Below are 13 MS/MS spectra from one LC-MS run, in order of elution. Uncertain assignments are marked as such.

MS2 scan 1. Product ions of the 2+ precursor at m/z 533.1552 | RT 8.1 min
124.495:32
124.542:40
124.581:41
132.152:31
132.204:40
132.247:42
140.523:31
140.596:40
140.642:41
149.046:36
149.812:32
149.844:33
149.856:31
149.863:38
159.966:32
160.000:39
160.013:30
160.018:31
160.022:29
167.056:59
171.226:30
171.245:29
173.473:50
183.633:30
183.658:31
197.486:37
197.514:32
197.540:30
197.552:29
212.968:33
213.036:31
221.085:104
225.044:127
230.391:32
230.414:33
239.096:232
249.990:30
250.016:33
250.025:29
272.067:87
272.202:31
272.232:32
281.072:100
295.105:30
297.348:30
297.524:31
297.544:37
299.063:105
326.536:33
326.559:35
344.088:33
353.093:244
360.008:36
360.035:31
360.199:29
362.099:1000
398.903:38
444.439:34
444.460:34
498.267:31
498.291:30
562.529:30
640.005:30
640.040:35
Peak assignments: none made
Match: no peptide assigned

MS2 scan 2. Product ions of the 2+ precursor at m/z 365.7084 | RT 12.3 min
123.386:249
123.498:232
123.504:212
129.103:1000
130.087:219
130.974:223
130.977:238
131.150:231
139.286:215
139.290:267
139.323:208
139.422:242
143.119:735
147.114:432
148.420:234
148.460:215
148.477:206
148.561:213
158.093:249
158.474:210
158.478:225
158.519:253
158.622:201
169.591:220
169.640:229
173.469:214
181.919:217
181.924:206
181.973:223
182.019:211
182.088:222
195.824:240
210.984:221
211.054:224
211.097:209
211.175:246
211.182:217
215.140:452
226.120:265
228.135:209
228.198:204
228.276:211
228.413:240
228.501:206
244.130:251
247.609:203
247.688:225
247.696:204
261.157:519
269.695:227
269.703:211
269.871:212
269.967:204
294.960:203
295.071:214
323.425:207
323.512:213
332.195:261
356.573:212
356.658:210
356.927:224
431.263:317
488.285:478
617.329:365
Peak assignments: 147.114 y1 +K, 261.157 y2 +N, 431.263 y4 +GL, 488.285 y5 +G, 617.329 y6 +E, 129.103 y1-18, 130.087 y1-17, 244.130 y2-17, 215.140 a2
Match: IEGGLNK
Match confidence: fairly high
Calculated mass: 729.4021 Da
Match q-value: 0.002

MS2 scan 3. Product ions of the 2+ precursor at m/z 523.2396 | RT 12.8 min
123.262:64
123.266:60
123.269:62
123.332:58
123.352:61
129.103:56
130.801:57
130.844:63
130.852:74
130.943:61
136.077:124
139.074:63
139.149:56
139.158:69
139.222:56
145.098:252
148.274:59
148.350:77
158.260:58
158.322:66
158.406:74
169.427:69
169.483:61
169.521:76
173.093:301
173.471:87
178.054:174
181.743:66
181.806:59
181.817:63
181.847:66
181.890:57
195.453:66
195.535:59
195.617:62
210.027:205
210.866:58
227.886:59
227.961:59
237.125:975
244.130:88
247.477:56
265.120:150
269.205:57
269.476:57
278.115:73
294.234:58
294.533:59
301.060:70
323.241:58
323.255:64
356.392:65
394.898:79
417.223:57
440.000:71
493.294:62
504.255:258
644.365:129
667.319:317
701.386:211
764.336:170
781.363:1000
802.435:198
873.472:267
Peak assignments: 417.223 y3 +QNR, 504.255 y4 +S, 667.319 y5 +Y, 781.363 y6 +N, 265.120 b2 +TY, 764.336 y6-17, 237.125 a2, 136.077 imm(Y)
Match: TYNYSQNR
Match confidence: medium

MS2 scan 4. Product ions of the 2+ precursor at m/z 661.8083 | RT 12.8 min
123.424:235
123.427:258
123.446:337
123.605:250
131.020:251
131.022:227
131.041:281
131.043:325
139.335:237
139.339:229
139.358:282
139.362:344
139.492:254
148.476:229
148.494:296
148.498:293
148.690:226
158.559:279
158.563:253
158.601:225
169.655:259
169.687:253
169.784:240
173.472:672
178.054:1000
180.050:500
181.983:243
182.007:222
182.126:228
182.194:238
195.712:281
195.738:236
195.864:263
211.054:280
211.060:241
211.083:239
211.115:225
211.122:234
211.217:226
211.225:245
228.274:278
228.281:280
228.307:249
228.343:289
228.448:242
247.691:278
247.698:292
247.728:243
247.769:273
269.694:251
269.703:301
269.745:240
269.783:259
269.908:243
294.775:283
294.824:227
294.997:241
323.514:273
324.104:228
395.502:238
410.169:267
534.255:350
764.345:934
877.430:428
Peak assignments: 534.255 y6, 764.345 y8 +TE, 877.430 y9 +I
Match: ENTTITEGGGDTK
Match confidence: low

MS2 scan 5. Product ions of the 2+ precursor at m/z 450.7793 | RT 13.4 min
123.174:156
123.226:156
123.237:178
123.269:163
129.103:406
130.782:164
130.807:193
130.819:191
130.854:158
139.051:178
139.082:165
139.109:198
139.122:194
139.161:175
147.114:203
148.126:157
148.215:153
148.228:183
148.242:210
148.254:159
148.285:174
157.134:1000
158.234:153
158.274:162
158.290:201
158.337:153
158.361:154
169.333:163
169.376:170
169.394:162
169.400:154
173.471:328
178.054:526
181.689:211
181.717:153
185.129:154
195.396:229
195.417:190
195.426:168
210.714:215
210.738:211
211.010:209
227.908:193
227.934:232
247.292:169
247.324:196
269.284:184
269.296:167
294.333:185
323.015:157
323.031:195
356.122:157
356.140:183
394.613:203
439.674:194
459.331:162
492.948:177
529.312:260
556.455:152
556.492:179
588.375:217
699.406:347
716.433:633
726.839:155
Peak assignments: 147.114 y1 +K, 459.331 y4 +LAK, 588.375 y5 +E, 716.433 y6 +Q, 185.129 b2 +AI, 129.103 y1-18, 699.406 y6-17, 157.134 a2
Match: AIQELAKK
Match confidence: medium

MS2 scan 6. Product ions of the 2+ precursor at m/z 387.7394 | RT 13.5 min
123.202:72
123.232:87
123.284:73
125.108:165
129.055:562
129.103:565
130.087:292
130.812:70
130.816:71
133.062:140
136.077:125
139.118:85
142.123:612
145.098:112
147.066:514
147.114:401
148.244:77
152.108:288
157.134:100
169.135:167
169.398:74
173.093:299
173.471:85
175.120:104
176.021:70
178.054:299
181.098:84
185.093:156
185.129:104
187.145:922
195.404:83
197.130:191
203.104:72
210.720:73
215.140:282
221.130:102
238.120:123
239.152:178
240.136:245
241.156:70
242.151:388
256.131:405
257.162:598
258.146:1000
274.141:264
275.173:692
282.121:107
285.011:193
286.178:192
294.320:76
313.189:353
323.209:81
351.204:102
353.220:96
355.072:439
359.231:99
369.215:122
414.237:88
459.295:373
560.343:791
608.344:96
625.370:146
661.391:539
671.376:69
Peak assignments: 147.114 y1 +K, 275.173 y2 +Q, 459.295 y4 +AI, 560.343 y5 +T, 661.391 y6 +T, 215.140 b2 +LT, 129.103 y1-18, 130.087 y1-17, 257.162 y2-18, 258.146 y2-17, 197.130 b2-18, 369.215 b4-18, 187.145 a2, 256.131 internal TTA-18, 274.141 internal TTA, 286.178 internal TAI, 313.189 internal AIQ, 414.237 internal TAIQ
Match: LTTAIQK
Match confidence: fairly high
Calculated mass: 773.4647 Da
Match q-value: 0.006
Source protein: Orotidine 5'-phosphate decarboxylase (pyrF, Q1Q1G1)

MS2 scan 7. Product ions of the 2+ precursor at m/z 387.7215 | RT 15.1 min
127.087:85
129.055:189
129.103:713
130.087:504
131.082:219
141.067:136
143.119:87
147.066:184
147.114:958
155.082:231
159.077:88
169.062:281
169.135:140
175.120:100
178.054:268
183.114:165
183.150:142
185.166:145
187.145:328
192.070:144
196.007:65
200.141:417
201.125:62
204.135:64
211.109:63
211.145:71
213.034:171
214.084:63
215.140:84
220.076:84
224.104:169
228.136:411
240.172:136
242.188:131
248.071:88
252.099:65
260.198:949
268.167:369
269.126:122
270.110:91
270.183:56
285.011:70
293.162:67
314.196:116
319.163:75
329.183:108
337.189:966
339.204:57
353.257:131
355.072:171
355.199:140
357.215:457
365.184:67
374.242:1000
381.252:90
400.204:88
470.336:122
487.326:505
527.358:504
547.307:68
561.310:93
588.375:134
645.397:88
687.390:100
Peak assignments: 147.114 y1 +K, 260.198 y2 +L, 374.242 y3 +N, 487.326 y4 +I, 588.375 y5 +T, 645.397 y6 +G, 129.103 y1-18, 130.087 y1-17, 242.188 y2-18, 357.215 y3-17, 314.196 y6-18(2+), 169.062 b2-18, 270.110 b3-18, 159.077 a2, 329.183 internal TIN
Match: EGTINLK
Match confidence: high
Calculated mass: 773.4283 Da
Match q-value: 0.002
Source protein: Elongation factor G (fusA, Q1Q141)

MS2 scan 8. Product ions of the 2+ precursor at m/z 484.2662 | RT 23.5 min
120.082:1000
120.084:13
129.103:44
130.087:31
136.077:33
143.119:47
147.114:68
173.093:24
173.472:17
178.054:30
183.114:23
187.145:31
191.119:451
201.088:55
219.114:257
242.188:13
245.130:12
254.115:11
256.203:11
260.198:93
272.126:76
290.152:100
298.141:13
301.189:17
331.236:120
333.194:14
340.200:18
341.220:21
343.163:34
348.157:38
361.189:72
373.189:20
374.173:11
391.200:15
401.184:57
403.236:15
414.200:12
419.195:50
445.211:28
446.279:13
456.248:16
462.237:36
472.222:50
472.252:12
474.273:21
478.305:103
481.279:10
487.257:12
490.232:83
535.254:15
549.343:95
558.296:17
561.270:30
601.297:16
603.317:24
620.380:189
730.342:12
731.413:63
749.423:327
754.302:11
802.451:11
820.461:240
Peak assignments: 147.114 y1 +K, 260.198 y2 +I, 478.305 y4 +AF, 490.232 b5, 561.270 b6 +A, 129.103 y1-18, 130.087 y1-17, 242.188 y2-18, 472.222 b5-18, 462.237 a5, 120.082 imm(F)
Match: DFGGIAFIK
Match confidence: low
Could also be: FDGGIAFIK [very low]

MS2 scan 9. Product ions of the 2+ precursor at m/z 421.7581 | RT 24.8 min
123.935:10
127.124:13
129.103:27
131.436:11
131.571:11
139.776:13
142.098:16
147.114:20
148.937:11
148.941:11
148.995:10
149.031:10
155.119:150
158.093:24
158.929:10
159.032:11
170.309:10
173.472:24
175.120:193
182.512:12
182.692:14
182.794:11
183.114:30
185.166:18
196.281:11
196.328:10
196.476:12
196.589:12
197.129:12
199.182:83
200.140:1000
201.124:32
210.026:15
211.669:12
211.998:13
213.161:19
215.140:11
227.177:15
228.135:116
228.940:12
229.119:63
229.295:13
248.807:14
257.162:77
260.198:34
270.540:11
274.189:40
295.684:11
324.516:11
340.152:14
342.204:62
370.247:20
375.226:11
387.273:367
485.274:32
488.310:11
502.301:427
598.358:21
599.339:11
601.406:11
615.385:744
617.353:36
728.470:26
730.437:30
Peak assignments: 175.120 y1 +R, 274.189 y2 +V, 502.301 y4 +VE, 615.385 y5 +I, 728.470 y6 +L, 228.135 b2 +NL, 158.093 y1-17, 257.162 y2-17, 485.274 y4-17, 598.358 y5-17, 200.140 a2, 185.166 internal IV-28, 199.182 internal LI-28, 201.124 internal VE-28, 213.161 internal IV, 227.177 internal LI, 229.119 internal VE, 342.204 internal IVE
Match: NLIVEVR
Match confidence: medium

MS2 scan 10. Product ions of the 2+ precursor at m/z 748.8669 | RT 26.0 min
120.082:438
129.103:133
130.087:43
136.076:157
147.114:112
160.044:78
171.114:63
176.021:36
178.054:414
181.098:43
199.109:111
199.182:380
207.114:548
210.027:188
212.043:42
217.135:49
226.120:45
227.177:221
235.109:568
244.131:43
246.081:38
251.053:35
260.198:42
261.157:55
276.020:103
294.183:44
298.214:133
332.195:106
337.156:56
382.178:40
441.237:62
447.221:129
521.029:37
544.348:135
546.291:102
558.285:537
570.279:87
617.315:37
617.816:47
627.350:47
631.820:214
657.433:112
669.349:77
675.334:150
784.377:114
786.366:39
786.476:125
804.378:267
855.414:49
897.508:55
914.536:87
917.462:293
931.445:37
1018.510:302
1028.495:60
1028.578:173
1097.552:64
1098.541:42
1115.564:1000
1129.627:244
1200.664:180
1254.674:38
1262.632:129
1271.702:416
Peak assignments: none made
Match: unknown

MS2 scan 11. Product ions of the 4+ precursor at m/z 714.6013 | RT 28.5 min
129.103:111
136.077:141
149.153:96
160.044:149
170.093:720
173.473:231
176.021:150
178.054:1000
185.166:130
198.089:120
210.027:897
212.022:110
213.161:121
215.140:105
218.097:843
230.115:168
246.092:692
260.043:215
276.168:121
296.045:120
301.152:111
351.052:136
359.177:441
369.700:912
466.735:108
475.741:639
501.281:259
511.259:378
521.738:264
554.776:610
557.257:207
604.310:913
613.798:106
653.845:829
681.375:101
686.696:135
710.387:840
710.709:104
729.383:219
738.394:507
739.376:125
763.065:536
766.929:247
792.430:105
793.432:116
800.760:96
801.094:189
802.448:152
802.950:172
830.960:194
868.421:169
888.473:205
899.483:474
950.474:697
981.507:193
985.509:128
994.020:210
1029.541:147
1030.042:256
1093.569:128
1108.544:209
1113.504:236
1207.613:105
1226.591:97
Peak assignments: none made
Match: unknown

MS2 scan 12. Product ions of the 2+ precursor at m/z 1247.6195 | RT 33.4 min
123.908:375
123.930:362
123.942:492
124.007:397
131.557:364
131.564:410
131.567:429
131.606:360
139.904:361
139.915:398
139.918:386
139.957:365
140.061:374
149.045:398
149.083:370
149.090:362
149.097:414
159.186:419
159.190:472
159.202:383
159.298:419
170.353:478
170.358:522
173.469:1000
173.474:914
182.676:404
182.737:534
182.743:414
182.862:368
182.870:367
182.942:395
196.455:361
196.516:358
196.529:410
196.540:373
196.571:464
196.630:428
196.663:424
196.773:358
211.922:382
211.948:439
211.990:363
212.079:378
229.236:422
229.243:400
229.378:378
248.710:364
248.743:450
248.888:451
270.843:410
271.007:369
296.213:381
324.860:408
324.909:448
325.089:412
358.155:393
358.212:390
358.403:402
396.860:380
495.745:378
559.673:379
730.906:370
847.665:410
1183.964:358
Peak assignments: none made
Match: no peptide assigned

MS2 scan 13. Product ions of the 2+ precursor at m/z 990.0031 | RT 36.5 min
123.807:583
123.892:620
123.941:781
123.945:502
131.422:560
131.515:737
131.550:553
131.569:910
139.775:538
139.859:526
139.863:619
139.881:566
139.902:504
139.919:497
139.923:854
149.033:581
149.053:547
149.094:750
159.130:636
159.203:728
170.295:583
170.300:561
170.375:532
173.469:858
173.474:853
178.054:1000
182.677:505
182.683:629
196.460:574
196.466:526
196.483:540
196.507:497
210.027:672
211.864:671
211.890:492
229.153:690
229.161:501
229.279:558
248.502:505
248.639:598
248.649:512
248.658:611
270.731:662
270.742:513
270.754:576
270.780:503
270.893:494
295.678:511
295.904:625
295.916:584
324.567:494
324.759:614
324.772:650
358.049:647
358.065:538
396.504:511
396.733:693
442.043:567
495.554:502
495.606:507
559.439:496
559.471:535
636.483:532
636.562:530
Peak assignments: none made
Match: no reliable match

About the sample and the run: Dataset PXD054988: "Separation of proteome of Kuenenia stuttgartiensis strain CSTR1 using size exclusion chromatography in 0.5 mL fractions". Sampled organism(s): Candidatus Kuenenia stuttgartensis. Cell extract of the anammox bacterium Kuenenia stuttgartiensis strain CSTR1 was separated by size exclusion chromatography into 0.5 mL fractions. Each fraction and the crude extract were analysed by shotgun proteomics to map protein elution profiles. Recorded for this sample: run type: fraction series; strain: CSTR1; material: cell extract; extract: size exclusion fraction F18 (0.5 mL); fraction: F18. The peptides come from proteins digested with trypsin. Fragment spectra were generated by HCD and measured on Orbitrap Fusion.